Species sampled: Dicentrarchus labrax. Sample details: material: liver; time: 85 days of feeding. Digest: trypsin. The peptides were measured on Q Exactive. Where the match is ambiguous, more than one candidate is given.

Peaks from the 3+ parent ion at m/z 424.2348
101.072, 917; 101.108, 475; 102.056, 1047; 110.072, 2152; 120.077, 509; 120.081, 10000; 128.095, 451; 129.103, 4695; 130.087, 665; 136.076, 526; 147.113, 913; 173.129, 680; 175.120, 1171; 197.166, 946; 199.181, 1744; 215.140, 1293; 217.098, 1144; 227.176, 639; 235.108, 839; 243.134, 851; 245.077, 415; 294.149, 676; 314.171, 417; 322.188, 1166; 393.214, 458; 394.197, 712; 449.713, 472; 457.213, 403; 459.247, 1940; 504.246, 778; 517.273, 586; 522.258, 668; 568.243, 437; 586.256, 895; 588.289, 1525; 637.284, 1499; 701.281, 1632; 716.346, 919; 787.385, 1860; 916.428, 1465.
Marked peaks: 175.120 -> y(1) | 322.188 -> y(2) | 459.247 -> y(3) | 588.289 -> y(4) | 716.346 -> y(5) | 787.385 -> y(6) | 394.197 -> y(6) 2+ | 916.428 -> y(7) | 449.713 -> y(7)-H2O 2+ | 101.108 -> a(1) | 199.181 -> LL-CO internal | 215.140 -> LE-CO internal | 227.176 -> LL internal | 243.134 -> LE internal | 314.171 -> LEA internal | 101.072 -> immonium Q | 102.056 -> immonium E | 110.072 -> immonium H | 120.081 -> immonium F
Possible peptides:
1) KLLEAQEHFR - 0.99
Mods: none; Molecular formula: C57H91N17O16; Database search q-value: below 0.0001; Measured neutral mass: 1269.683 Da; Residues whose order the peaks leave open: K1-L3